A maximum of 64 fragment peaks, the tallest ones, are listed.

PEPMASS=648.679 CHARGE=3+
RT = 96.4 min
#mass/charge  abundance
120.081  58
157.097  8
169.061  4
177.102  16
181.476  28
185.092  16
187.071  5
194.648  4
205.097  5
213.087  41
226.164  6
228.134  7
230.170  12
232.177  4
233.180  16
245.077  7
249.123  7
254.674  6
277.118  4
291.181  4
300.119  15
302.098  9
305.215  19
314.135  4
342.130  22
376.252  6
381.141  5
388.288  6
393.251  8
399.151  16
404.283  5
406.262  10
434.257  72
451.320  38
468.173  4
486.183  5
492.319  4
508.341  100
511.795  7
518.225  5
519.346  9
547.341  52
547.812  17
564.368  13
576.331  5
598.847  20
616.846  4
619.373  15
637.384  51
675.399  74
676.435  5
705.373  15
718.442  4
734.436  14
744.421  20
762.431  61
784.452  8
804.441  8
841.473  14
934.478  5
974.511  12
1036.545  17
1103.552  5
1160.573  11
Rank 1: [TMTpro]-ELQSPDEGFEGK[TMTpro]
Estimated probability: 0.99
Modified residues: a TMTpro tag on the N-terminus and a TMTpro tag on K12
Chemical formula: C73[13C]14H136N16[15N]4O29
Explained intensity: 77%
Cleavages seen: 10 of 11
Source protein: Glutamate carboxypeptidase 2 (Folh1, O35409)
Position in protein: 482-493
Neutral mass: 1943.015 Da
Fragment ions:
ion	m/z
immonium F	120.081
int(SP-28)	157.097
int(EG-18)	169.061
int(GF-28)	177.102
int(SP)	185.092
int(EG)	187.071
int(GF)	205.097
int(PD)	213.087
y1(2+)	226.164
int(DE)	245.077
int(FE-28)	249.123
y2(2+)	254.674
int(FE)	277.118
int(SPD)	300.119
int(DEG)	302.098
tag ion	305.215
int(PDE)	342.130
int(PDEG)	399.151
a1	406.262
b1	434.257
y1	451.320
y2	508.341
a2	519.346
b2	547.341
y3-18	619.373
y3	637.384
b3	675.399
a4	734.436
b4-18	744.421
b4	762.431
y4	784.452
y5	841.473
b6	974.511
b7	1103.552
b8	1160.573

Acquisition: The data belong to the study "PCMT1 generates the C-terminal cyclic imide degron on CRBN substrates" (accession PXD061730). The study covers Homo sapiens and Mus musculus. Recorded for this sample: run type: fraction series; material: hippocampus; tmt channels: wild type and Crbn knockout mice (4 each); fraction: 10. Proteolysis: trypsin. Instrument = Orbitrap Eclipse; fragmentation = HCD.